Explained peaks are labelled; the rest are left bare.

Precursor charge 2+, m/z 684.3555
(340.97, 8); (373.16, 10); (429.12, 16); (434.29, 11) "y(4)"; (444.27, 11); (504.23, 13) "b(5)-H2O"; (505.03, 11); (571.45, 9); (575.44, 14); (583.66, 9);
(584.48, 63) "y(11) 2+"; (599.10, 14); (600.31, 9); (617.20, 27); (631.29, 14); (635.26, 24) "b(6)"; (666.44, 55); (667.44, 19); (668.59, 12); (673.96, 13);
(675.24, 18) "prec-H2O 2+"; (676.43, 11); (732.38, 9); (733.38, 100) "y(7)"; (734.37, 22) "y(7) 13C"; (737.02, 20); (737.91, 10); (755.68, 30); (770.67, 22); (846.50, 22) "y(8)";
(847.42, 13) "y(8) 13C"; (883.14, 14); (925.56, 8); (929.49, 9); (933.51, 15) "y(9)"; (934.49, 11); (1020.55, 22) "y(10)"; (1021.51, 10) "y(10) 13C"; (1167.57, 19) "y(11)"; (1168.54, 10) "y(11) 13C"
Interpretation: SLFSSIGE[Methyl]VESAK
How sure: highly likely, 85%
Alternative assignments: none in contention
Modifications: methylation on E8
Chemical formula: C60H98N14O22
Calculated monoisotopic mass: 1366.6980 Da
Mass error: -1.1 ppm
Bonds covered: 6 of 12
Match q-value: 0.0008
Taxon: Homo sapiens
Order not shown by the fragments: S1-L2, G7-V9, E10-K13

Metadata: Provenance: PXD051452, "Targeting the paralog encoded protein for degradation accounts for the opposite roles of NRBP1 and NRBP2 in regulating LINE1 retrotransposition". Species of origin: Homo sapiens. The sample: strain: MCF-7; material: cells; extract: immunoprecipitate, in-gel trypsin digest. Proteins were subjected to digestion with trypsin. The fragment scans are low resolution (about ±0.5 m/z).